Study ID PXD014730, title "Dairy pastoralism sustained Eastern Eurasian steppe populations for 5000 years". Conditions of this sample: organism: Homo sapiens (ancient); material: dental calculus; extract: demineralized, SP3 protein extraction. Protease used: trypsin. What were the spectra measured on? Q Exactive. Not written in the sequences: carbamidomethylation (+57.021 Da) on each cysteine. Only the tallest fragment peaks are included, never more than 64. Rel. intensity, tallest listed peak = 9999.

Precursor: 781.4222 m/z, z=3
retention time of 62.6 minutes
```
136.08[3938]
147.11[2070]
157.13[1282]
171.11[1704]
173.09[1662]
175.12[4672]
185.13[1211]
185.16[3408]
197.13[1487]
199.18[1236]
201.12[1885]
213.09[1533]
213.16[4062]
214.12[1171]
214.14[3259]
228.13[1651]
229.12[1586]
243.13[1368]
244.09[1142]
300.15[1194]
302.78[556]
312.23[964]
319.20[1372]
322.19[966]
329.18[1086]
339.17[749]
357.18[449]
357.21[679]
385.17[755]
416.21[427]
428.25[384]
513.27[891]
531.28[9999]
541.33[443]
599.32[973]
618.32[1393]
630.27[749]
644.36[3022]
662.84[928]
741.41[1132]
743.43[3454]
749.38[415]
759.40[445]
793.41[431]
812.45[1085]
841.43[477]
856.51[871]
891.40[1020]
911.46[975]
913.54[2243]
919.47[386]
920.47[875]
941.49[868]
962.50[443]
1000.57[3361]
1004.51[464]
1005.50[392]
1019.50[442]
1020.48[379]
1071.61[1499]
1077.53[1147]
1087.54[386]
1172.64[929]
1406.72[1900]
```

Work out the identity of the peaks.
147.11 y1 +K, 319.20 y3 +TA, 531.28 y5 +PD, 644.36 y6 +I, 743.43 y7 +V, 856.51 y8 +L, 913.54 y9 +G, 1000.57 y10 +S, 1071.61 y11 +A, 1172.64 y12 +T, 213.16 b2 +IV, 312.23 b3 +V, 541.33 b5 +QT, 741.41 b7 +AE, 812.45 b8 +A, 941.49 b9 +E, 201.12 y2-NH3, 416.21 y4-H2O, 513.27 y5-H2O, 185.16 a2, 171.11 int. GL, 173.09 int. TA, 213.09 int. PD, 228.13 int. VQ, 329.18 int. VQT, 357.21 int. SGLV, 385.17 int. PDTA, 428.25 int. VVQT

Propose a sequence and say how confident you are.
IVVQTAEAEQTTASGLVIPDTAK
Confidence: 99%

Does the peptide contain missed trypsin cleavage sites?
Missed cleavages: none.